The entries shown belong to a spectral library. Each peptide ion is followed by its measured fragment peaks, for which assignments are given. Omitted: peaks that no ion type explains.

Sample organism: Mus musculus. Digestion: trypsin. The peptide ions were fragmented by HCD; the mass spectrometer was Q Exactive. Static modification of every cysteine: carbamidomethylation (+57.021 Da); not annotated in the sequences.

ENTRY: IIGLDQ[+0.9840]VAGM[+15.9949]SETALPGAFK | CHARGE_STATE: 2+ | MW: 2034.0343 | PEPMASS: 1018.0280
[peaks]
143.117 <26> = IG-CO internal;
147.112 <45> = y1;
155.081 <32> = PG internal;
171.112 <35> = IG internal;
199.180 <166> = a2;
201.123 <26> = LD-CO internal;
217.082 <21> = SE internal;
226.118 <101> = PGA internal;
227.175 <90> = b2;
229.118 <28> = LD internal;
245.076 <72> = DQ[+0.9840] internal;
284.196 <193> = b3;
286.139 <66> = GLD internal;
294.181 <66> = y2;
344.144 <44> = DQ[+0.9840]V internal;
365.218 <33> = y3;
373.186 <77> = PGAF internal;
399.223 <63> = IGLD internal;
415.181 <95> = GLDQ[+0.9840] internal;
422.239 <37> = y4;
512.307 <32> = b5;
519.291 <999> = y5;
623.336 <21> = b6-H2O;
632.375 <114> = y6;
703.411 <47> = y7;
740.416 <24> = b7;
804.462 <63> = y8;
933.498 <43> = y9;
1020.530 <51> = y10;
1160.596 <92> = y12-CH4SO;
1167.567 <26> = y11;
1224.597 <89> = y12;
1231.628 <143> = y13-CH4SO;
1295.629 <139> = y13;
1330.691 <26> = y14-CH4SO;
1394.693 <35> = y14;
1395.690 <37> = y14 isotope;
1523.745 <21> = y15;
1574.756 <27> = y16-CH4SO
$$$$
Certainty: probable, 90%
Other contenders: IIGLDQVAGM[+15.9949]SETALPGAFK as its M+1 isotope [unlikely, 5%]

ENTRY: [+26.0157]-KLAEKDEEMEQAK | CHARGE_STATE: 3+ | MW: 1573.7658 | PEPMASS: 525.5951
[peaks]
127.123 <229> = a1;
129.102 <999> = y1-H2O;
130.086 <341> = y1-NH3;
147.112 <354> = y1;
155.117 <286> = b1;
218.149 <185> = y2;
268.201 <74> = b2;
328.197 <86> = y3-H2O;
329.181 <127> = y3-NH3;
339.238 <68> = b3;
346.208 <103> = y3;
347.691 <135> = b6-NH3^2;
374.119 <58> = DEE internal;
389.148 <75> = MEQ internal;
412.214 <107> = b7-NH3^2;
451.254 <105> = b4-NH3;
457.238 <60> = y4-H2O;
468.282 <185> = b4;
475.250 <135> = y4;
519.919 <158> = precursor-NH3^3;
554.252 <60> = y9^2;
606.289 <254> = y5;
615.288 <83> = b10^2;
735.332 <202> = y6;
823.420 <65> = b7-NH3;
864.373 <127> = y7;
979.401 <148> = y8
$$$$
Certainty: probable, 90%